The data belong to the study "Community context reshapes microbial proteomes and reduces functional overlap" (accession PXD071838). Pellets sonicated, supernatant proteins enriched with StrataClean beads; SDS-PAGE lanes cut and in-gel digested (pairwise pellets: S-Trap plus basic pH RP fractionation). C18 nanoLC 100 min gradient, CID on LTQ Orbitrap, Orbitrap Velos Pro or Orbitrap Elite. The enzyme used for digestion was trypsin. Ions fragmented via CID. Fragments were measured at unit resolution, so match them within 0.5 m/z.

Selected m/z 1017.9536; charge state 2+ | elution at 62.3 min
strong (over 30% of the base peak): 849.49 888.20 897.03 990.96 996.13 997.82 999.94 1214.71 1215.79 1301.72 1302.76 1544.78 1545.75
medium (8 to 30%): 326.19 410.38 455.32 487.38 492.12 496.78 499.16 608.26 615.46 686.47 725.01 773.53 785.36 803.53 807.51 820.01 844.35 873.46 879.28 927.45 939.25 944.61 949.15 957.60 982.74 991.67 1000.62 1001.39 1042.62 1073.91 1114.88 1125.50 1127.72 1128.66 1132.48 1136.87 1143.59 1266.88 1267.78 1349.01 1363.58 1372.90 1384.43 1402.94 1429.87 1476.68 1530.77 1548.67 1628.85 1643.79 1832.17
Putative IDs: {"EMTEN(+0.98)GASSDYYAQLLNK": "95%"}
Formula: C86H131N21O34S
Matched intensity: 41%
Bond coverage: 10 of 17
From protein: YidC/Oxa1 family membrane protein insertase (SAMN02745229_03285, A0A1M6C5X2)
Organism: Butyrivibrio fibrisolvens
Order not shown by the fragments: E1-M2, T3-E4, G6-A7, D10-Y11, L15-K18
Labelled peaks:
487.38	y4
615.46	y5
686.47	y6
849.49	y7
888.20	y16++
944.61	y17-H2O++
1127.72	y9
1128.66	y9 isotope
1214.71	y10
1215.79	y10 isotope
1301.72	y11
1302.76	y11 isotope
1429.87	y13
1544.78	y14
1545.75	y14 isotope
1548.67	b14
1643.79	b15-H2O